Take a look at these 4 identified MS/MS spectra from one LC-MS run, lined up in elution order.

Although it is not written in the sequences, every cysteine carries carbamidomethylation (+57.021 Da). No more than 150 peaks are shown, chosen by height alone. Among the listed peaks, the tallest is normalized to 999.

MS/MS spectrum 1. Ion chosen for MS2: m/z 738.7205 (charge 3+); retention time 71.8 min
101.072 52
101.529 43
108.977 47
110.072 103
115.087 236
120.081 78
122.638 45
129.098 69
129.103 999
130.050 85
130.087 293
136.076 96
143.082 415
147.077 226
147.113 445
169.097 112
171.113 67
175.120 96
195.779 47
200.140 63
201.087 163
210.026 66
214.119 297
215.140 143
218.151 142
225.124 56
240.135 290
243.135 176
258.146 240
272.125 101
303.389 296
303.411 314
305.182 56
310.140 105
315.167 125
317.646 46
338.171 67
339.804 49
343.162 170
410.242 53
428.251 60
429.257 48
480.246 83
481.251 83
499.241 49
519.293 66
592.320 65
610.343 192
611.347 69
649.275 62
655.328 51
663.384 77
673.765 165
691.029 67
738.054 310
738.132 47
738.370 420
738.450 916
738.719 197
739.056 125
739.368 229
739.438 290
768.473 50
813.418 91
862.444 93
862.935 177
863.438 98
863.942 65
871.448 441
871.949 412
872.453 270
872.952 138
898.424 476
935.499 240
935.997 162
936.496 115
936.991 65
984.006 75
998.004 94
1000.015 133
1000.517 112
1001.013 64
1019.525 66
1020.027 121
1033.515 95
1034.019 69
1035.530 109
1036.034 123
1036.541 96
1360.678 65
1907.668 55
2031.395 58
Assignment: AAAEKPAGRPMRYPYTFSAK selected as M+2
How sure: 90%
Other possibilities: none in contention
Explained intensity: 49%; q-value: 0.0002; Measured neutral mass: 2213.140 Da (M+2 peak); Order not shown by the fragments: P6-R9, P10-Y13, P14-F17
Peak assignments: 147.11: y1, 218.15: y2, 305.18: y3, 813.42: y7, 1360.68: y11, 871.45: y15++, 935.50: y16++, 1000.02: y17++, 1035.53: y18++, 143.08: b2, 214.12: b3, 343.16: b4, 998.00: b18++, 1033.52: b19++, 129.10: y1-H2O, 130.09: y1-NH3, 200.14: y2-H2O, 862.44: y15-H2O++, 862.94: y15-NH3++, 115.09: a2, 315.17: a4, 738.05: precursor+++, 272.13: int(AAE), 120.08: imm(F), 136.08: imm(Y), 863.44: y15-NH3++ isotope, 863.94: y15-NH3++ 2nd isotope, 871.95: y15++ isotope, 872.45: y15++ 2nd isotope, 872.95: y15++ 3rd isotope, 936.00: y16++ isotope, 936.50: y16++ 2nd isotope, 936.99: y16++ 3rd isotope, 1000.52: y17++ isotope, 1001.01: y17++ 2nd isotope, 1034.02: b19++ isotope, 1036.03: y18++ isotope, 1036.54: y18++ 2nd isotope

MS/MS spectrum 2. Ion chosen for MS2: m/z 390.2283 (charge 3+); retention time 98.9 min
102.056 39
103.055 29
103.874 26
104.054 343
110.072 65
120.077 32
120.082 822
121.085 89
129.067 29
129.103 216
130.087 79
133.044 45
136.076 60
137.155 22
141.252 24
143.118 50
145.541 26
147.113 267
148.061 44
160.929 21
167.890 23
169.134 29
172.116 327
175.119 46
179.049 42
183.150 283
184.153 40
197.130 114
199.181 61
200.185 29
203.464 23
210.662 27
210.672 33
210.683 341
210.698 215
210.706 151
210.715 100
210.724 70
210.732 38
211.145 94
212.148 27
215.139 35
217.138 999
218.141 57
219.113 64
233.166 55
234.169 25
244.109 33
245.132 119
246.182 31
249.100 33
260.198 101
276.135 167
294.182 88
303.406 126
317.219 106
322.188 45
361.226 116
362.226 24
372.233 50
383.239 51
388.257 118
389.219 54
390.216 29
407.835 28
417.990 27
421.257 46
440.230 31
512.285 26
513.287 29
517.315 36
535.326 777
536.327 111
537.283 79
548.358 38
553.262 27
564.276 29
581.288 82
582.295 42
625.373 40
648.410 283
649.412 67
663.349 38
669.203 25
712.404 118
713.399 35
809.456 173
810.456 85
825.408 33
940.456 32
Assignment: FPLPSLEHVK selected as M+2
How sure: 99%
Other possibilities: none in contention
Explained intensity: 36%; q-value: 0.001; Measured neutral mass: 1167.663 Da (M+2 peak); Order not shown by the fragments: F1-P2
Peak assignments: 147.11: y1, 246.18: y2, 383.24: y3, 512.29: y4, 625.37: y5, 712.40: y6, 809.46: y7, 245.13: b2, 129.10: y1-H2O, 130.09: y1-NH3, 217.14: a2, 663.35: int(PSLEHV), 102.06: imm(E), 110.07: imm(H), 120.08: imm(F), 121.09: imm(F) isotope, 218.14: a2 isotope, 513.29: y4 isotope, 810.46: y7 isotope

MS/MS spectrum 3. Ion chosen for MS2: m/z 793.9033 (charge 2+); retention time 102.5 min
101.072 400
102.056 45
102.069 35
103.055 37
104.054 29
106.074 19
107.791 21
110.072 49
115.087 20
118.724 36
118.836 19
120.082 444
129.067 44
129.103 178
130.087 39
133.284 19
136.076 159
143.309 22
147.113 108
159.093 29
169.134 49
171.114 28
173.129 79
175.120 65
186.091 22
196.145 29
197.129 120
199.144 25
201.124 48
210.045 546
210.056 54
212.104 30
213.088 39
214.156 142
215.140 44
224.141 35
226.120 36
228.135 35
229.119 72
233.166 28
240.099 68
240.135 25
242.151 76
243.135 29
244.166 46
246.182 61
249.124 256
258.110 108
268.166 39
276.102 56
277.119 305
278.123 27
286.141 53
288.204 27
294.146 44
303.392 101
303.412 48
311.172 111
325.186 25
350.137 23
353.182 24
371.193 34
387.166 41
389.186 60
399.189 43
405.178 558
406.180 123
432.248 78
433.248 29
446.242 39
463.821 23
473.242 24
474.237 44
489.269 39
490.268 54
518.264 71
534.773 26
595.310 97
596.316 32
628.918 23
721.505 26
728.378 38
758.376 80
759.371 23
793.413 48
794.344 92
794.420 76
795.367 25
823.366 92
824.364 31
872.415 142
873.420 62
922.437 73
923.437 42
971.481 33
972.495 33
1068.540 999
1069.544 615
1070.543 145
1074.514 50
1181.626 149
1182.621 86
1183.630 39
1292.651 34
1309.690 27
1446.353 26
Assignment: FEQLPVNYYGEVK selected as M+1
How sure: 99%
Other possibilities: none in contention
Explained intensity: 70%; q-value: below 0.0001; Measured neutral mass: 1585.792 Da (M+1 peak); Order not shown by the fragments: F1-E2, G10-E11
Peak assignments: 147.11: y1, 246.18: y2, 432.25: y4, 595.31: y5, 758.38: y6, 872.42: y7, 971.48: y8, 1068.54: y9, 534.77: y9++, 1181.63: y10, 1309.69: y11, 277.12: b2, 405.18: b3, 518.26: b4, 129.10: y1-H2O, 130.09: y1-NH3, 1292.65: y11-NH3, 387.17: b3-H2O, 249.12: a2, 490.27: a4, 169.13: int(PV-CO), 197.13: int(PV), 201.12: int(EV-CO), 214.16: int(QL-CO), 229.12: int(EV), 240.10: int(EQ-H2O), 242.15: int(QL), 258.11: int(EQ), 286.14: int(GEV), 311.17: int(PVN), 350.14: int(YGE), 353.18: int(EQL-H2O), 371.19: int(EQL), 474.24: int(PVNY), 101.07: imm(Q), 102.06: imm(E), 120.08: imm(F), 136.08: imm(Y), 278.12: b2 isotope, 406.18: b3 isotope, 433.25: y4 isotope, 596.32: y5 isotope, 873.42: y7 isotope, 1069.54: y9 isotope, 1070.54: y9 2nd isotope, 1182.62: y10 isotope, 1183.63: y10 2nd isotope

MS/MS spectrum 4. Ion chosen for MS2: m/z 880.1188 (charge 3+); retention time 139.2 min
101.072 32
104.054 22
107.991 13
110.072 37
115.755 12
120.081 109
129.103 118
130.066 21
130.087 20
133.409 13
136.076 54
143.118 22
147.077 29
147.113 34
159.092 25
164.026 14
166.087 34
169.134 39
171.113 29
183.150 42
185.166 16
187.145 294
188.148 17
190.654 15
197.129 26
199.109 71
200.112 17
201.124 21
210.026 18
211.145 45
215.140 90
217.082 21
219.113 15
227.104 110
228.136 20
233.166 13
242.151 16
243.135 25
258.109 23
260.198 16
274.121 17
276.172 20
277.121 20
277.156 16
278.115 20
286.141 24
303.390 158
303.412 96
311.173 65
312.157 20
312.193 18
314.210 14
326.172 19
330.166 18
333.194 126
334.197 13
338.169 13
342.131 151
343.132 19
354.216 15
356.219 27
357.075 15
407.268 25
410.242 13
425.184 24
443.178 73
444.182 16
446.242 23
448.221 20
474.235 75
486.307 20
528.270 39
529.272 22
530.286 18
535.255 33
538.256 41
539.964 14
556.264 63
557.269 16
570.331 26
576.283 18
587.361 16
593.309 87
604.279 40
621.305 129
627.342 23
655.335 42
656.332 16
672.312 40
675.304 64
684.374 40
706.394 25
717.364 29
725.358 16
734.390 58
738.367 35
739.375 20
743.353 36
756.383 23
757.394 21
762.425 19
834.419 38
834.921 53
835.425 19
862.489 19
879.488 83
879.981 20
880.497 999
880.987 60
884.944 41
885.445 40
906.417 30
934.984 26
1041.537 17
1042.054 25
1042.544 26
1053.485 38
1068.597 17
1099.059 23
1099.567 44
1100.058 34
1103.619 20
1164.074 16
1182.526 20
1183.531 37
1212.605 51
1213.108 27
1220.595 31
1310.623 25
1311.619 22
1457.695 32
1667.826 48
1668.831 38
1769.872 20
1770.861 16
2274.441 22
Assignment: TLPEDTLVTPIFKEFYAHSDWK selected as M+1
How sure: 95%
Other possibilities: none in contention
Explained intensity: 38%; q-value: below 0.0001; Measured neutral mass: 2637.335 Da (M+1 peak); Order not shown by the fragments: T1-L2, T6-V8, P10-I11
Peak assignments: 147.11: y1, 333.19: y2, 448.22: y3, 535.26: y4, 672.31: y5, 743.35: y6, 906.42: y7, 1053.49: y8, 1182.53: y9, 1310.62: y10, 1457.70: y11, 1667.83: y13, 834.42: y13++, 884.94: y14++, 1041.54: y17++, 1099.06: y18++, 215.14: b2, 312.19: b3, 556.26: b5, 129.10: y1-H2O, 130.09: y1-NH3, 197.13: b2-H2O, 538.26: b5-H2O, 187.15: a2, 528.27: a5, 312.16: int(DTL-H2O), 314.21: int(TLV), 330.17: int(DTL), 342.13: int(PED), 443.18: int(PEDT), 486.31: int(PIFK), 655.34: int(PEDTLV), 762.43: int(PIFKEF), 110.07: imm(H), 120.08: imm(F), 136.08: imm(Y), 159.09: imm(W), 188.15: a2 isotope, 334.20: y2 isotope, 343.13: int(PED) isotope, 444.18: int(PEDT) isotope, 529.27: a5 isotope, 557.27: b5 isotope, 656.33: int(PEDTLV) isotope, 834.92: y13++ isotope, 835.43: y13++ 2nd isotope, 885.45: y14++ isotope, 1099.57: y18++ isotope, 1183.53: y9 isotope, 1311.62: y10 isotope, 1668.83: y13 isotope

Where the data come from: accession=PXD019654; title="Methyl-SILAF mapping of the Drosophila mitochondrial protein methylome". The sample was prepared from Drosophila melanogaster. Digest: trypsin. Fragmentation: HCD.